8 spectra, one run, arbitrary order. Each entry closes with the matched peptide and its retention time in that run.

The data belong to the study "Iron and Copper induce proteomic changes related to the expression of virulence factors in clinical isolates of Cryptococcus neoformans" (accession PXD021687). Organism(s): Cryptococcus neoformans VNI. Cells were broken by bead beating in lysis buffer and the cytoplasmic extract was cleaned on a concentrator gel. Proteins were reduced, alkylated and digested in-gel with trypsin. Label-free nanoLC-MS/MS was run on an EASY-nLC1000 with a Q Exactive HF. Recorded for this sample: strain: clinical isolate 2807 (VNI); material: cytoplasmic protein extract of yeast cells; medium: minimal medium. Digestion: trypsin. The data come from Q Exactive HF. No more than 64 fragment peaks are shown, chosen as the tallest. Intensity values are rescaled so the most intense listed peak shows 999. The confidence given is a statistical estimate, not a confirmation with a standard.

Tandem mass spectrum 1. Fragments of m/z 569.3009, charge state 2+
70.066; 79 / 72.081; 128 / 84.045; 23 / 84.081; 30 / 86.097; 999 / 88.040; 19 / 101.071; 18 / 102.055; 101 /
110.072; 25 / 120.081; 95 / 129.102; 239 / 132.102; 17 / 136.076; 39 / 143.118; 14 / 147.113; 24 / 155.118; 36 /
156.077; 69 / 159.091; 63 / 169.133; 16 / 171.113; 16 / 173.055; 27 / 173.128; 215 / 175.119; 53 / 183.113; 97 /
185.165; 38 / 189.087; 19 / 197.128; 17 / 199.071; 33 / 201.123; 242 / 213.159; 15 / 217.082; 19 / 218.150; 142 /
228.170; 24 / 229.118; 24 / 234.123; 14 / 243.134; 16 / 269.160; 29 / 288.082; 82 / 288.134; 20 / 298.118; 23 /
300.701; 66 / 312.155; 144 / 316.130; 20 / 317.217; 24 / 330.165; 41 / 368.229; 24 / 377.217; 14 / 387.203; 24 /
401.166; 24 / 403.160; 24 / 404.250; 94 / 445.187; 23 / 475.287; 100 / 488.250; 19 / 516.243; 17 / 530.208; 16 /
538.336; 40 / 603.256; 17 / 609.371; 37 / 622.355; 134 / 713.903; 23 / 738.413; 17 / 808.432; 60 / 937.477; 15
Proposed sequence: LSEWFASVKA
Estimated confidence: almost certain
Identified fragments:
70.066; 79 unassigned / 72.081; 128 imm. V / 84.045; 23 imm. E-H2O / 84.081; 30 imm. K-NH3 / 86.097; 999 imm. L/I / 88.040; 19 unassigned / 101.071; 18 unassigned / 102.055; 101 imm. E /
110.072; 25 unassigned / 120.081; 95 imm. F / 129.102; 239 unassigned / 132.102; 17 unassigned / 136.076; 39 unassigned / 143.118; 14 unassigned / 147.113; 24 unassigned / 155.118; 36 unassigned /
156.077; 69 unassigned / 159.091; 63 imm. W / 169.133; 16 unassigned / 171.113; 16 unassigned / 173.055; 27 unassigned / 173.128; 215 a(2) / 175.119; 53 unassigned / 183.113; 97 b(2)-H2O /
185.165; 38 unassigned / 189.087; 19 int(SE-CO) / 197.128; 17 unassigned / 199.071; 33 int(SE-H2O) / 201.123; 242 b(2) / 213.159; 15 unassigned / 217.082; 19 int(SE) / 218.150; 142 y(2) /
228.170; 24 int(VK) / 229.118; 24 unassigned / 234.123; 14 unassigned / 243.134; 16 unassigned / 269.160; 29 unassigned / 288.082; 82 unassigned / 288.134; 20 int(EW-CO) / 298.118; 23 int(EW-H2O) /
300.701; 66 unassigned / 312.155; 144 b(3)-H2O / 316.130; 20 int(EW) / 317.217; 24 y(3) / 330.165; 41 b(3) / 368.229; 24 unassigned / 377.217; 14 unassigned / 387.203; 24 unassigned /
401.166; 24 unassigned / 403.160; 24 int(SEW) / 404.250; 94 y(4) / 445.187; 23 unassigned / 475.287; 100 y(5) / 488.250; 19 a(4) / 516.243; 17 b(4) / 530.208; 16 unassigned /
538.336; 40 unassigned / 603.256; 17 unassigned / 609.371; 37 unassigned / 622.355; 134 y(6) / 713.903; 23 unassigned / 738.413; 17 unassigned / 808.432; 60 y(7) / 937.477; 15 y(8)
Retention time: 84.6 min

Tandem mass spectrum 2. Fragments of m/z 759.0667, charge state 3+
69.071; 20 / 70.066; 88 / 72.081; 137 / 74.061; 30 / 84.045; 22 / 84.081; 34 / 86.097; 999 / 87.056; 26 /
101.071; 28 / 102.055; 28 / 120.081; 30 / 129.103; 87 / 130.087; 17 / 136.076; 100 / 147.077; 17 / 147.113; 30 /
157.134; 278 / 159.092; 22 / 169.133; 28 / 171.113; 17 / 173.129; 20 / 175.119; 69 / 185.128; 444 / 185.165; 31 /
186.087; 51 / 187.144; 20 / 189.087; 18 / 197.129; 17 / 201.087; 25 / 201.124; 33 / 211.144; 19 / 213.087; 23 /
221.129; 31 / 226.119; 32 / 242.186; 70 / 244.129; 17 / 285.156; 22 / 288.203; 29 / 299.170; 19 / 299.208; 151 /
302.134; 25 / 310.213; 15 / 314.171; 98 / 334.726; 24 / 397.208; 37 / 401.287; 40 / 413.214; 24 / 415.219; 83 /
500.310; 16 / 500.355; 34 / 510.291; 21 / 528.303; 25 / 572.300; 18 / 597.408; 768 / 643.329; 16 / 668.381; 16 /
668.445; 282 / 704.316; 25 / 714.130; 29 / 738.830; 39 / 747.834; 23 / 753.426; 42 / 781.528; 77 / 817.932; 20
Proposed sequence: IAETLDKEGYDDGSLAPVLLR
Estimated confidence: almost certain
Identified fragments:
69.071; 20 unassigned / 70.066; 88 imm. P / 72.081; 137 imm. V / 74.061; 30 imm. T / 84.045; 22 imm. E-H2O / 84.081; 34 imm. K-NH3 / 86.097; 999 imm. L/I / 87.056; 26 unassigned /
101.071; 28 unassigned / 102.055; 28 imm. E / 120.081; 30 unassigned / 129.103; 87 unassigned / 130.087; 17 unassigned / 136.076; 100 imm. Y / 147.077; 17 unassigned / 147.113; 30 unassigned /
157.134; 278 a(2) / 159.092; 22 unassigned / 169.133; 28 int(PV-CO) / 171.113; 17 unassigned / 173.129; 20 int(SL-CO) / 175.119; 69 y(1) / 185.128; 444 b(2) / 185.165; 31 unassigned /
186.087; 51 unassigned / 187.144; 20 unassigned / 189.087; 18 unassigned / 197.129; 17 int(PV) / 201.087; 25 int(AE) / 201.124; 33 int(SL) / 211.144; 19 unassigned / 213.087; 23 unassigned /
221.129; 31 unassigned / 226.119; 32 unassigned / 242.186; 70 unassigned / 244.129; 17 int(DK) / 285.156; 22 unassigned / 288.203; 29 y(2) / 299.170; 19 unassigned / 299.208; 151 y(5)++ /
302.134; 25 int(AET) / 310.213; 15 int(PVL) / 314.171; 98 b(3) / 334.726; 24 y(6)++ / 397.208; 37 b(4)-H2O / 401.287; 40 y(3) / 413.214; 24 unassigned / 415.219; 83 b(4) /
500.310; 16 a(5) / 500.355; 34 y(4) / 510.291; 21 b(5)-H2O / 528.303; 25 b(5) / 572.300; 18 unassigned / 597.408; 768 y(5) / 643.329; 16 b(6) / 668.381; 16 unassigned /
668.445; 282 y(6) / 704.316; 25 b(13)++ / 714.130; 29 unassigned / 738.830; 39 b(14)-H2O++ / 747.834; 23 b(14)++ / 753.426; 42 unassigned / 781.528; 77 y(7) / 817.932; 20 unassigned
Retention time: 95.0 min

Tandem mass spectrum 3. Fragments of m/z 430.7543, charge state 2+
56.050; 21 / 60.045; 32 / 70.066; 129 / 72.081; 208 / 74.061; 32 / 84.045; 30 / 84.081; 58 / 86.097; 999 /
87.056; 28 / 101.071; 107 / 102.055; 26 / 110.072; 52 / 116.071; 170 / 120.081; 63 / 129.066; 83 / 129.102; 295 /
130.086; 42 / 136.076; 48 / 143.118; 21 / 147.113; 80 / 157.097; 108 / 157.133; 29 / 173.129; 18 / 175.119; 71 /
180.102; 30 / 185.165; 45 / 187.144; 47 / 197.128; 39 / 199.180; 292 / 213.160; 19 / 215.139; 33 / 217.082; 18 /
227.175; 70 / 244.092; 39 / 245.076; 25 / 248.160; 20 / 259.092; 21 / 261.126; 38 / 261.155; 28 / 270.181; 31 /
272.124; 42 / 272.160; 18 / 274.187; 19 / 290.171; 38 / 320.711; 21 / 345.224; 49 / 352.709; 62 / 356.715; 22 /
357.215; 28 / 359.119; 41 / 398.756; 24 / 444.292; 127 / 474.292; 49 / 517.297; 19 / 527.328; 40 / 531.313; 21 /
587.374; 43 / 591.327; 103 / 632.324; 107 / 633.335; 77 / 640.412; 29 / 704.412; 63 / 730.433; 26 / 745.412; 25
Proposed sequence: GVLM(ox)VAVR
Estimated confidence: almost certain
Identified fragments:
56.050; 21 unassigned / 60.045; 32 unassigned / 70.066; 129 unassigned / 72.081; 208 imm. V / 74.061; 32 unassigned / 84.045; 30 unassigned / 84.081; 58 unassigned / 86.097; 999 imm. L/I /
87.056; 28 unassigned / 101.071; 107 unassigned / 102.055; 26 unassigned / 110.072; 52 unassigned / 116.071; 170 unassigned / 120.081; 63 unassigned / 129.066; 83 unassigned / 129.102; 295 a(2) /
130.086; 42 unassigned / 136.076; 48 unassigned / 143.118; 21 unassigned / 147.113; 80 unassigned / 157.097; 108 b(2) / 157.133; 29 unassigned / 173.129; 18 unassigned / 175.119; 71 y(1) /
180.102; 30 unassigned / 185.165; 45 int(VL-CO) / 187.144; 47 unassigned / 197.128; 39 unassigned / 199.180; 292 unassigned / 213.160; 19 int(VL) / 215.139; 33 unassigned / 217.082; 18 unassigned /
227.175; 70 unassigned / 244.092; 39 unassigned / 245.076; 25 unassigned / 248.160; 20 unassigned / 259.092; 21 unassigned / 261.126; 38 int(LM(ox)) / 261.155; 28 unassigned / 270.181; 31 b(3) /
272.124; 42 unassigned / 272.160; 18 unassigned / 274.187; 19 y(2) / 290.171; 38 unassigned / 320.711; 21 y(6)-CH4SO++ / 345.224; 49 y(3) / 352.709; 62 y(6)++ / 356.715; 22 unassigned /
357.215; 28 unassigned / 359.119; 41 unassigned / 398.756; 24 precursor-CH4SO++ / 444.292; 127 y(4) / 474.292; 49 unassigned / 517.297; 19 unassigned / 527.328; 40 y(5)-CH4SO / 531.313; 21 unassigned /
587.374; 43 unassigned / 591.327; 103 y(5) / 632.324; 107 unassigned / 633.335; 77 unassigned / 640.412; 29 y(6)-CH4SO / 704.412; 63 y(6) / 730.433; 26 unassigned / 745.412; 25 unassigned
Retention time: 53.1 min

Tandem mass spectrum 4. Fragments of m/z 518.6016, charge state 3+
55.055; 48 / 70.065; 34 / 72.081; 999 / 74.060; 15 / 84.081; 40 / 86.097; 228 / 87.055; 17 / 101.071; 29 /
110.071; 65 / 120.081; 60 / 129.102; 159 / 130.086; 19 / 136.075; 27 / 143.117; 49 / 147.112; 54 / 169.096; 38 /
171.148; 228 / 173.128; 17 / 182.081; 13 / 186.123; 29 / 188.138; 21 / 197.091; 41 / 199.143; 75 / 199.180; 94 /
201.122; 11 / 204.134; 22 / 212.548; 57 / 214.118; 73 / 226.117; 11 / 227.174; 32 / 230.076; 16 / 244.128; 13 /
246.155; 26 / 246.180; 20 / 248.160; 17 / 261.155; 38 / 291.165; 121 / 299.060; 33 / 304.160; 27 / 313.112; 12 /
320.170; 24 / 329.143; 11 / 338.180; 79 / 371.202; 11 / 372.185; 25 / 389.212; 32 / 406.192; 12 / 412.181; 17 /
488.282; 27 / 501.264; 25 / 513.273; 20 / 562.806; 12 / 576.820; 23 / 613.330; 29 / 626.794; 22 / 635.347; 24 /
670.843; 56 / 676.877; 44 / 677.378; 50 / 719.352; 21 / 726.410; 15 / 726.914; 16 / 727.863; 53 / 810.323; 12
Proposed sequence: VNDTVKFDFVQNK
Estimated confidence: almost certain
Identified fragments:
55.055; 48 unassigned / 70.065; 34 unassigned / 72.081; 999 imm. V / 74.060; 15 y(1)++ / 84.081; 40 imm. K-NH3 / 86.097; 228 unassigned / 87.055; 17 imm. N / 101.071; 29 imm. Q /
110.071; 65 unassigned / 120.081; 60 imm. F / 129.102; 159 y(1)-H2O / 130.086; 19 y(1)-NH3 / 136.075; 27 unassigned / 143.117; 49 unassigned / 147.112; 54 y(1) / 169.096; 38 unassigned /
171.148; 228 unassigned / 173.128; 17 int(TV-CO) / 182.081; 13 unassigned / 186.123; 29 a(2) / 188.138; 21 unassigned / 197.091; 41 b(2)-NH3 / 199.143; 75 unassigned / 199.180; 94 unassigned /
201.122; 11 int(TV) / 204.134; 22 unassigned / 212.548; 57 unassigned / 214.118; 73 b(2) / 226.117; 11 unassigned / 227.174; 32 unassigned / 230.076; 16 int(ND) / 244.128; 13 y(2)-NH3 /
246.155; 26 unassigned / 246.180; 20 unassigned / 248.160; 17 unassigned / 261.155; 38 y(2) / 291.165; 121 unassigned / 299.060; 33 unassigned / 304.160; 27 unassigned / 313.112; 12 unassigned /
320.170; 24 unassigned / 329.143; 11 b(3) / 338.180; 79 unassigned / 371.202; 11 y(3)-H2O / 372.185; 25 y(3)-NH3 / 389.212; 32 y(3) / 406.192; 12 unassigned / 412.181; 17 b(4)-H2O /
488.282; 27 y(4) / 501.264; 25 unassigned / 513.273; 20 y(8)++ / 562.806; 12 y(9)++ / 576.820; 23 unassigned / 613.330; 29 y(10)++ / 626.794; 22 unassigned / 635.347; 24 y(5) /
670.843; 56 y(11)++ / 676.877; 44 unassigned / 677.378; 50 unassigned / 719.352; 21 y(12)-NH3++ / 726.410; 15 unassigned / 726.914; 16 unassigned / 727.863; 53 y(12)++ / 810.323; 12 unassigned
Retention time: 62.9 min

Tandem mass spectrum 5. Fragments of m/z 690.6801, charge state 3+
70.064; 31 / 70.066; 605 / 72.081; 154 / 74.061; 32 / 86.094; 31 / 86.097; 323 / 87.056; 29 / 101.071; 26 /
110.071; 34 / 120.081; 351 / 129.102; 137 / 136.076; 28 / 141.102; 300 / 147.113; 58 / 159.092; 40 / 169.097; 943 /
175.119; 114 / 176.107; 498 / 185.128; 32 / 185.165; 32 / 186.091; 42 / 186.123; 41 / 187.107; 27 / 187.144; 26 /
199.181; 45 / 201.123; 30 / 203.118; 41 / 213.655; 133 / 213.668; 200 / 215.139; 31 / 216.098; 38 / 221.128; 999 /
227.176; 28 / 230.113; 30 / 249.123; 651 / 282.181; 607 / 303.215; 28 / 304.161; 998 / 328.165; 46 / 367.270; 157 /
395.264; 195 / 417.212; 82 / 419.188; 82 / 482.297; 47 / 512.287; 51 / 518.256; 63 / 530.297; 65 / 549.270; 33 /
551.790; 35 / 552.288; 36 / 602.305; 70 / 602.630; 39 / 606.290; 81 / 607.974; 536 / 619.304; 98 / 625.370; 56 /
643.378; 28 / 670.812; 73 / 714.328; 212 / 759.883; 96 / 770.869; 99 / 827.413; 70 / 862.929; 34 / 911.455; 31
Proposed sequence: FTPALLSENVNQHTVDER
Estimated confidence: almost certain
Identified fragments:
70.064; 31 unassigned / 70.066; 605 imm. P / 72.081; 154 imm. V / 74.061; 32 imm. T / 86.094; 31 unassigned / 86.097; 323 imm. L/I / 87.056; 29 imm. N / 101.071; 26 imm. Q /
110.071; 34 imm. H / 120.081; 351 imm. F / 129.102; 137 unassigned / 136.076; 28 unassigned / 141.102; 300 int(PA-CO) / 147.113; 58 unassigned / 159.092; 40 unassigned / 169.097; 943 int(PA) /
175.119; 114 y(1) / 176.107; 498 unassigned / 185.128; 32 int(AL) / 185.165; 32 unassigned / 186.091; 42 unassigned / 186.123; 41 unassigned / 187.107; 27 unassigned / 187.144; 26 unassigned /
199.181; 45 int(LL-CO) / 201.123; 30 int(LS) / 203.118; 41 unassigned / 213.655; 133 unassigned / 213.668; 200 unassigned / 215.139; 31 unassigned / 216.098; 38 unassigned / 221.128; 999 a(2) /
227.176; 28 int(LL) / 230.113; 30 unassigned / 249.123; 651 b(2) / 282.181; 607 int(PAL) / 303.215; 28 unassigned / 304.161; 998 y(2) / 328.165; 46 b(3)-H2O / 367.270; 157 unassigned /
395.264; 195 int(PALL) / 417.212; 82 b(4) / 419.188; 82 y(3) / 482.297; 47 int(PALLS) / 512.287; 51 b(5)-H2O / 518.256; 63 y(4) / 530.297; 65 b(5) / 549.270; 33 y(9)++ /
551.790; 35 unassigned / 552.288; 36 unassigned / 602.305; 70 unassigned / 602.630; 39 unassigned / 606.290; 81 y(10)++ / 607.974; 536 y(16)+++ / 619.304; 98 y(5) / 625.370; 56 b(6)-H2O /
643.378; 28 b(6) / 670.812; 73 y(11)++ / 714.328; 212 y(12)++ / 759.883; 96 unassigned / 770.869; 99 y(13)++ / 827.413; 70 y(14)++ / 862.929; 34 y(15)++ / 911.455; 31 y(16)++
Retention time: 70.7 min

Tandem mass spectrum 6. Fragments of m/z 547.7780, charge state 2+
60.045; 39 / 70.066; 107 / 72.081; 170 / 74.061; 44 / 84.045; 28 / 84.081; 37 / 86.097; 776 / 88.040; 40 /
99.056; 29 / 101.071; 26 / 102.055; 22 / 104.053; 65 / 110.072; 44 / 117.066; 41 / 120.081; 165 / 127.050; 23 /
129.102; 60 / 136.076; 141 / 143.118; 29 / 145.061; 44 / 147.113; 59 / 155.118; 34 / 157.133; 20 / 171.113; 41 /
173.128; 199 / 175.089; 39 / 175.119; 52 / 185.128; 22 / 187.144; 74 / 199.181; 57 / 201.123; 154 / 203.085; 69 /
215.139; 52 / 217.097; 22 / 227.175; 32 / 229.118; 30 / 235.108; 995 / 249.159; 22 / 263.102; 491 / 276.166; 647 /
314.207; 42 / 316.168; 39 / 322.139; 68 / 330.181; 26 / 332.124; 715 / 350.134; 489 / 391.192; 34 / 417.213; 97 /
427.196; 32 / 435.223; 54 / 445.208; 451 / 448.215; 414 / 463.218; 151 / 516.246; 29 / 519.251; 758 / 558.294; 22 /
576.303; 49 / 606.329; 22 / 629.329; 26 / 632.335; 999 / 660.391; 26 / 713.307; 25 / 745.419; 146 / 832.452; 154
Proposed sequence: DFSIIAGDTR
Estimated confidence: almost certain
Identified fragments:
60.045; 39 imm. S / 70.066; 107 unassigned / 72.081; 170 unassigned / 74.061; 44 imm. T / 84.045; 28 unassigned / 84.081; 37 unassigned / 86.097; 776 imm. L/I / 88.040; 40 a(1) /
99.056; 29 unassigned / 101.071; 26 unassigned / 102.055; 22 unassigned / 104.053; 65 unassigned / 110.072; 44 unassigned / 117.066; 41 unassigned / 120.081; 165 imm. F / 127.050; 23 unassigned /
129.102; 60 unassigned / 136.076; 141 unassigned / 143.118; 29 unassigned / 145.061; 44 unassigned / 147.113; 59 unassigned / 155.118; 34 unassigned / 157.133; 20 int(IA-CO) / 171.113; 41 unassigned /
173.128; 199 int(SI-CO) / 175.089; 39 unassigned / 175.119; 52 y(1) / 185.128; 22 int(IA) / 187.144; 74 unassigned / 199.181; 57 int(II-CO) / 201.123; 154 int(SI) / 203.085; 69 unassigned /
215.139; 52 unassigned / 217.097; 22 unassigned / 227.175; 32 int(II) / 229.118; 30 unassigned / 235.108; 995 a(2) / 249.159; 22 unassigned / 263.102; 491 b(2) / 276.166; 647 y(2) /
314.207; 42 int(SII) / 316.168; 39 unassigned / 322.139; 68 a(3) / 330.181; 26 unassigned / 332.124; 715 b(3)-H2O / 350.134; 489 b(3) / 391.192; 34 y(3) / 417.213; 97 unassigned /
427.196; 32 unassigned / 435.223; 54 a(4) / 445.208; 451 b(4)-H2O / 448.215; 414 y(4) / 463.218; 151 b(4) / 516.246; 29 unassigned / 519.251; 758 y(5) / 558.294; 22 b(5)-H2O /
576.303; 49 b(5) / 606.329; 22 unassigned / 629.329; 26 b(6)-H2O / 632.335; 999 y(6) / 660.391; 26 unassigned / 713.307; 25 unassigned / 745.419; 146 y(7) / 832.452; 154 y(8)
Retention time: 80.0 min

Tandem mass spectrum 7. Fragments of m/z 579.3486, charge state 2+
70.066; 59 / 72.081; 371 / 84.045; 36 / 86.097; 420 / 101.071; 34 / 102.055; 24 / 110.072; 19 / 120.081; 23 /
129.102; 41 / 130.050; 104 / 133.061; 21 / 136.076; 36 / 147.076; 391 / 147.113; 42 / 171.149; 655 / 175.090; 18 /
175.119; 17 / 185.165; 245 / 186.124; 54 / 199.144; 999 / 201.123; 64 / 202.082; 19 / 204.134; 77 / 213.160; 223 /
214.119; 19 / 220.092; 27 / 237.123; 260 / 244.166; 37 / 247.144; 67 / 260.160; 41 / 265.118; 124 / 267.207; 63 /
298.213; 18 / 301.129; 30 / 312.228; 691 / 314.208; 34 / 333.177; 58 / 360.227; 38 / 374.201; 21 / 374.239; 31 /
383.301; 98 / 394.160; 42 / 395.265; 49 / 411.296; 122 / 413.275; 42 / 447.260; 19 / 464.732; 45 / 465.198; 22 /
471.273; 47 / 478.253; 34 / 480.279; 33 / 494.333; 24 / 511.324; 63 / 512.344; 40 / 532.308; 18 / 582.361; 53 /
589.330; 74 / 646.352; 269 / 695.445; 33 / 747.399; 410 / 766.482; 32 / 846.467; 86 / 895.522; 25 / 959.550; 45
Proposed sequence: VVLVTGGGTGLGK
Estimated confidence: almost certain
Identified fragments:
70.066; 59 unassigned / 72.081; 371 imm. V / 84.045; 36 unassigned / 86.097; 420 imm. L/I / 101.071; 34 unassigned / 102.055; 24 unassigned / 110.072; 19 unassigned / 120.081; 23 unassigned /
129.102; 41 y(1)-H2O / 130.050; 104 unassigned / 133.061; 21 unassigned / 136.076; 36 unassigned / 147.076; 391 unassigned / 147.113; 42 y(1) / 171.149; 655 a(2) / 175.090; 18 unassigned /
175.119; 17 unassigned / 185.165; 245 int(VL-CO) / 186.124; 54 y(2)-H2O / 199.144; 999 b(2) / 201.123; 64 int(VT) / 202.082; 19 unassigned / 204.134; 77 y(2) / 213.160; 223 int(VL) /
214.119; 19 unassigned / 220.092; 27 unassigned / 237.123; 260 unassigned / 244.166; 37 unassigned / 247.144; 67 unassigned / 260.160; 41 unassigned / 265.118; 124 unassigned / 267.207; 63 unassigned /
298.213; 18 unassigned / 301.129; 30 unassigned / 312.228; 691 b(3) / 314.208; 34 int(LVT) / 333.177; 58 unassigned / 360.227; 38 unassigned / 374.201; 21 y(9)++ / 374.239; 31 y(4) /
383.301; 98 a(4) / 394.160; 42 unassigned / 395.265; 49 unassigned / 411.296; 122 b(4) / 413.275; 42 int(VLVT) / 447.260; 19 unassigned / 464.732; 45 unassigned / 465.198; 22 unassigned /
471.273; 47 y(11)-H2O++ / 478.253; 34 unassigned / 480.279; 33 y(11)++ / 494.333; 24 b(5)-H2O / 511.324; 63 unassigned / 512.344; 40 b(5) / 532.308; 18 y(6) / 582.361; 53 unassigned /
589.330; 74 y(7) / 646.352; 269 y(8) / 695.445; 33 unassigned / 747.399; 410 y(9) / 766.482; 32 unassigned / 846.467; 86 y(10) / 895.522; 25 unassigned / 959.550; 45 y(11)
Further peaks fit a co-eluting peptide: TYEALAPVAPK, charge 2, m/z 580.32; its peaks: y(2) 244.166, b(2) 265.118, b(3) 394.160, b(4) 465.198, y(5) 511.324, y(6) 582.361, y(7) 695.445, y(8) 766.482, y(9) 895.522
Retention time: 58.3 min

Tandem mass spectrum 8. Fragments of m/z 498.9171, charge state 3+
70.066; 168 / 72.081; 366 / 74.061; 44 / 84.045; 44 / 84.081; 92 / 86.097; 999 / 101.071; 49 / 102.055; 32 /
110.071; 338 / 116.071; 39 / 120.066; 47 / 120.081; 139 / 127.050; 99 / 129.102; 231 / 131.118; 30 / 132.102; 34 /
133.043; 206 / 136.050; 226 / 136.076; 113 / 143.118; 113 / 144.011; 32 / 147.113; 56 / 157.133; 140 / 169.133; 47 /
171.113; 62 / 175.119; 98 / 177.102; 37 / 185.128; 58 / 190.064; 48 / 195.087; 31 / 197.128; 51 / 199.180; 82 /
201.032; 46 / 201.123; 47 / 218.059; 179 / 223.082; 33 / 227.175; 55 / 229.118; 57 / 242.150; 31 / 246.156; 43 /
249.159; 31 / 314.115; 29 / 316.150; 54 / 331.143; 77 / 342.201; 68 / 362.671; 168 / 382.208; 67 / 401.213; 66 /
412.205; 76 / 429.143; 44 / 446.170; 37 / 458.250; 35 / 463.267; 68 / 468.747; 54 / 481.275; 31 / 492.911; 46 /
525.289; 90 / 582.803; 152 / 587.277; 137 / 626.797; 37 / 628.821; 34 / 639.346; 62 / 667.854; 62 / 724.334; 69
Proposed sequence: C(cam)GLDLLVHGEPER
Estimated confidence: almost certain
Identified fragments:
70.066; 168 imm. P / 72.081; 366 imm. V / 74.061; 44 unassigned / 84.045; 44 imm. E-H2O / 84.081; 92 unassigned / 86.097; 999 imm. L/I / 101.071; 49 unassigned / 102.055; 32 imm. E /
110.071; 338 imm. H / 116.071; 39 unassigned / 120.066; 47 unassigned / 120.081; 139 unassigned / 127.050; 99 unassigned / 129.102; 231 unassigned / 131.118; 30 unassigned / 132.102; 34 unassigned /
133.043; 206 a(1) / 136.050; 226 unassigned / 136.076; 113 unassigned / 143.118; 113 int(GL-CO) / 144.011; 32 unassigned / 147.113; 56 unassigned / 157.133; 140 unassigned / 169.133; 47 unassigned /
171.113; 62 int(GL) / 175.119; 98 y(1) / 177.102; 37 unassigned / 185.128; 58 unassigned / 190.064; 48 a(2) / 195.087; 31 int(HG) / 197.128; 51 unassigned / 199.180; 82 int(LL-CO) /
201.032; 46 unassigned / 201.123; 47 int(LD-CO) / 218.059; 179 b(2) / 223.082; 33 unassigned / 227.175; 55 int(LL) / 229.118; 57 int(LD) / 242.150; 31 unassigned / 246.156; 43 unassigned /
249.159; 31 unassigned / 314.115; 29 unassigned / 316.150; 54 unassigned / 331.143; 77 b(3) / 342.201; 68 int(LDL) / 362.671; 168 y(6)++ / 382.208; 67 unassigned / 401.213; 66 y(3) /
412.205; 76 y(7)++ / 429.143; 44 unassigned / 446.170; 37 b(4) / 458.250; 35 unassigned / 463.267; 68 unassigned / 468.747; 54 y(8)++ / 481.275; 31 unassigned / 492.911; 46 precursor-H2O+++ /
525.289; 90 y(9)++ / 582.803; 152 y(10)++ / 587.277; 137 y(5) / 626.797; 37 unassigned / 628.821; 34 unassigned / 639.346; 62 y(11)++ / 667.854; 62 y(12)++ / 724.334; 69 y(6)
Retention time: 69.8 min